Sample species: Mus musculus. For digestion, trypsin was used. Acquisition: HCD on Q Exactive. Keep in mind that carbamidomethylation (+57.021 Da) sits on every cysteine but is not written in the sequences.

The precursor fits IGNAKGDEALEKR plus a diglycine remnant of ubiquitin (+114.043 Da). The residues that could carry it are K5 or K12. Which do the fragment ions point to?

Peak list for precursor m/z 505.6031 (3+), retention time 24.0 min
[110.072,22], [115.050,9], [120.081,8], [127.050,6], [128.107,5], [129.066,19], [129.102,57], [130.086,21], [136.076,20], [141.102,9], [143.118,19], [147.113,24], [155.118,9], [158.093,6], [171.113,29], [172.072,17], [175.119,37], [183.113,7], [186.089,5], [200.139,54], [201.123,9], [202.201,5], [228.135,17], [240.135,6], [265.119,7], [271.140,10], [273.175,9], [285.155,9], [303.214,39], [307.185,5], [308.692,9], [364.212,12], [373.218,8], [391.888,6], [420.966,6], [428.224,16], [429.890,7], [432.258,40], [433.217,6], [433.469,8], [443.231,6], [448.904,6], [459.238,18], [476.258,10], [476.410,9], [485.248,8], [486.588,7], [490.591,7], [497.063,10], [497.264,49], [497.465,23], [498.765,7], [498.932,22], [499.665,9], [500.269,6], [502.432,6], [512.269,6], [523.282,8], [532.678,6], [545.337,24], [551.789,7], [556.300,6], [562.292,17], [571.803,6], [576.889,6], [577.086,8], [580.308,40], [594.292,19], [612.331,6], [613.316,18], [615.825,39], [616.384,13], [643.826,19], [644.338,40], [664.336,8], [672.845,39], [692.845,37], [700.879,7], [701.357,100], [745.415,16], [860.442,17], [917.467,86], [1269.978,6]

The peptide is IGNAK[GG]GDEALEKR, with the modification on K5. The evidence from y2 at 303.214, y3 at 432.258 and y8 at 917.467 fits K5 and not K12.

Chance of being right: 0.99
Annotation: 143.12 (a2) | 158.09 (y1-17) | 171.11 (b2) | 172.07 (int GN) | 175.12 (y1) | 186.09 (int NA) | 273.18 (y4^2) | 285.16 (b3) | 303.21 (y2) | 308.69 (y5^2) | 364.21 (y6-18^2) | 373.22 (y6^2) | 428.22 (int NAK[GG]) | 432.26 (y3) | 448.90 (y11^3) | 459.24 (y8^2) | 485.25 (int GNAK[GG]) | 545.34 (y4) | 580.31 (y9^2) | 615.83 (y10^2) | 616.38 (y5) | 664.34 (y11-17^2) | 672.85 (y11^2) | 692.85 (y12-17^2) | 701.36 (y12^2) | 745.42 (y6) | 860.44 (y7) | 917.47 (y8)